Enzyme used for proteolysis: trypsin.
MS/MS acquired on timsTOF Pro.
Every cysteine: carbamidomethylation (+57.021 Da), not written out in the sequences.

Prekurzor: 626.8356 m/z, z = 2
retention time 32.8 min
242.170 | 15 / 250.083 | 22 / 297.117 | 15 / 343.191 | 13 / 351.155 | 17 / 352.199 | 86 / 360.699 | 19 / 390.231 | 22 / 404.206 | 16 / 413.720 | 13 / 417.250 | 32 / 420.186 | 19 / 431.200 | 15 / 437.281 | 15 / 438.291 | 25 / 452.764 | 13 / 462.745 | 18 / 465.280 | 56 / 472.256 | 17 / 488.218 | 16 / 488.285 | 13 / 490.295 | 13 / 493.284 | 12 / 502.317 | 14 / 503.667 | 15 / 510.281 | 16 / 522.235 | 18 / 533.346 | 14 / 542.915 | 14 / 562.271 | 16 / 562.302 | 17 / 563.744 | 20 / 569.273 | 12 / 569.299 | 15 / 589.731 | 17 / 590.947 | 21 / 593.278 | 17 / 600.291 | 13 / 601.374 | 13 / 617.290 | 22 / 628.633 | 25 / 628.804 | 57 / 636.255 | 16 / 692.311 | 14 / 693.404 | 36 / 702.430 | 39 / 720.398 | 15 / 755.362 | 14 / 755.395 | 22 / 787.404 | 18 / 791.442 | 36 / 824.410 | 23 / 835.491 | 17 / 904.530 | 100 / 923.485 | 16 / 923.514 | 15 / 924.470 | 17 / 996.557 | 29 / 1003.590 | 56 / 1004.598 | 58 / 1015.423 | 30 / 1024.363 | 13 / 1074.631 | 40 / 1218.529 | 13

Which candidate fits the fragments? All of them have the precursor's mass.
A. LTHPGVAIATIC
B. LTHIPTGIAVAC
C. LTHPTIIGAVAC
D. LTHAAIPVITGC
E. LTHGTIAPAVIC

Candidate B.

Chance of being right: 98%
Assignments: y2 at 250.083, b3 at 352.199, b7²⁺ at 360.699, b8²⁺ at 417.250, y4 at 420.186, b9²⁺ at 452.764, b4 at 465.280, b7 at 720.398, b9 at 904.530, b10 at 1003.590, b10+i at 1004.598, b11 at 1074.631